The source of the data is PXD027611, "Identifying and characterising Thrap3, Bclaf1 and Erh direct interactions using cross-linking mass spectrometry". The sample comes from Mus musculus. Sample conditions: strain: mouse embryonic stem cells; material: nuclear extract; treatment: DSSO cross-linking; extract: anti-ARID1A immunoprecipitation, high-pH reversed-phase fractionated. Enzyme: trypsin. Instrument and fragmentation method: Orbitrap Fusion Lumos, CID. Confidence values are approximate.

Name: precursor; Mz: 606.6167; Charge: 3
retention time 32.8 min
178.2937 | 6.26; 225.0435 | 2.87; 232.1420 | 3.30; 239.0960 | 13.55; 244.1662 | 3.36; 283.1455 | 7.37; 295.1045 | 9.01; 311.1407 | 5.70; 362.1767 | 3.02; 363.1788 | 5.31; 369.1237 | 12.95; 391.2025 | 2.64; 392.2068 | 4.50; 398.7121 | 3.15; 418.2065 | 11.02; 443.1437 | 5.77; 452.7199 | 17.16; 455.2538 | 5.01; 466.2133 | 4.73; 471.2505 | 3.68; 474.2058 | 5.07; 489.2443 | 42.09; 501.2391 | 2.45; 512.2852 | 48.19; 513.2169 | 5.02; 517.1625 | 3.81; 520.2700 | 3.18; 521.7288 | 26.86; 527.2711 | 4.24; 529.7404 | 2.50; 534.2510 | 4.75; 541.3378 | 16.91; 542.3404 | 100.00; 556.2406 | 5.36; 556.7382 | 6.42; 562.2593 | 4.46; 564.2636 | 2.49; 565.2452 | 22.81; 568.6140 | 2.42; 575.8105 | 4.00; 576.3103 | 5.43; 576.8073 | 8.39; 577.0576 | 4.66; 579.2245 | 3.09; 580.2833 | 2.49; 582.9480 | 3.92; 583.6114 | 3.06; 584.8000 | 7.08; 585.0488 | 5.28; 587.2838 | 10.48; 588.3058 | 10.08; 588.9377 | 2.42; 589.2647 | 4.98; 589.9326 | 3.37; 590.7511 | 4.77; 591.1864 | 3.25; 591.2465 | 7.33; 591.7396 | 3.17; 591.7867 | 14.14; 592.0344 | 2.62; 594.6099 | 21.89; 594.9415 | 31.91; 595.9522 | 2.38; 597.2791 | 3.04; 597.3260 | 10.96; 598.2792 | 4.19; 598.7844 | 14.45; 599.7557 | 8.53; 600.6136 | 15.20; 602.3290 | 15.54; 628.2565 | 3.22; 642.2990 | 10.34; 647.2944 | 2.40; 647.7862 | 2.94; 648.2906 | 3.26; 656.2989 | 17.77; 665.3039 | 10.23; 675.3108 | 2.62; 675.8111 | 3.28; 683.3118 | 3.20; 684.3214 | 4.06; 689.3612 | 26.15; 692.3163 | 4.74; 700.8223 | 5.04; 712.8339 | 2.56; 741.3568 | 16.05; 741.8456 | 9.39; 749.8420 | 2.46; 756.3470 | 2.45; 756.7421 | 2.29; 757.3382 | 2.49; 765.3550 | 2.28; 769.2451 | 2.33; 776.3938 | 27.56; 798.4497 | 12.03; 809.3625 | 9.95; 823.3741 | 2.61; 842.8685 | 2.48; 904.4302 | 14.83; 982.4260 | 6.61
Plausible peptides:
1. SIMHPSM[+15.9949]NQSSIAQDR, probable, 95%
Modifications: oxidation on M7
Molecular formula: C72H120N24O27S2
Theoretical neutral mass: 1816.8196 Da
Error: +4.8 ppm
Explained intensity: 29%
Cleavages seen: 7 of 15
Protein's organism: Mus musculus
Observed mass: 1816.828 Da
Peptide ends: one end was not made by the enzyme
Order taken from the database: S1-I2, M3-H4, P5-Q9, Q14-R16
Explained peaks:
y3: 418.2065
y4: 489.2443
y5: 602.3290
y6: 689.3612
y7: 776.3938
y12²⁺: 675.3108
y14²⁺: 809.3625
b9²⁺: 521.7288
b10²⁺: 565.2452
b12²⁺: 665.3039
b13²⁺: 700.8223
y9-NH3²⁺: 501.2391
b9-NH3²⁺: 513.2169
b10-H2O²⁺: 556.2406
b11-H2O²⁺: 599.7557
b12-H2O²⁺: 656.2989
prec-H2O³⁺: 600.6136
b10-H2O²⁺+i: 556.7382
y12²⁺+i: 675.8111